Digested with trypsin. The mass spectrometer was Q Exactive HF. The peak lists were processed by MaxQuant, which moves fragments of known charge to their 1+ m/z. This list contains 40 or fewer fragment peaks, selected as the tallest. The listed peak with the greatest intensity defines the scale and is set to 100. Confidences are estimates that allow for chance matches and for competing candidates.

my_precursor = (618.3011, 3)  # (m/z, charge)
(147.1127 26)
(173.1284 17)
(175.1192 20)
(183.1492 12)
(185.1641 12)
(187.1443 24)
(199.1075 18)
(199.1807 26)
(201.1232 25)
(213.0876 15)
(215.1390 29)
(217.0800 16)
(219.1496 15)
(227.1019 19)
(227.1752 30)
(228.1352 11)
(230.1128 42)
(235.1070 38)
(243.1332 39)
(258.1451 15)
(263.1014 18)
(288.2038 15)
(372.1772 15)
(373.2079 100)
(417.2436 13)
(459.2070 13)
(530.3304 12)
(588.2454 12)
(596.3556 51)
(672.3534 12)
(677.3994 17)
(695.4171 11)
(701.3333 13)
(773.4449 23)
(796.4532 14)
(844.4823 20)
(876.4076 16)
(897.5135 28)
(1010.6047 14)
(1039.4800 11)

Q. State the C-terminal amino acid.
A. Lysine (K).

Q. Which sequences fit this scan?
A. TDIELEIYGM[+15.9949]EGIPEK
Posterior probability: 99%
Other contenders: none found

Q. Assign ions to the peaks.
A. y1 = 147.11, b2 = 217.08, y2-18 = 258.15, ELE internal = 372.18, y3 = 373.21, b4 = 459.21, y6 = 672.35, b6 = 701.33, y8 = 876.41, y9 = 1039.48

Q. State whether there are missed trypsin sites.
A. Missed cleavages: none.

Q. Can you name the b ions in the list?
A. b2, b4 and b6.

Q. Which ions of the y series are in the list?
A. y1, y3, y6, y8 and y9.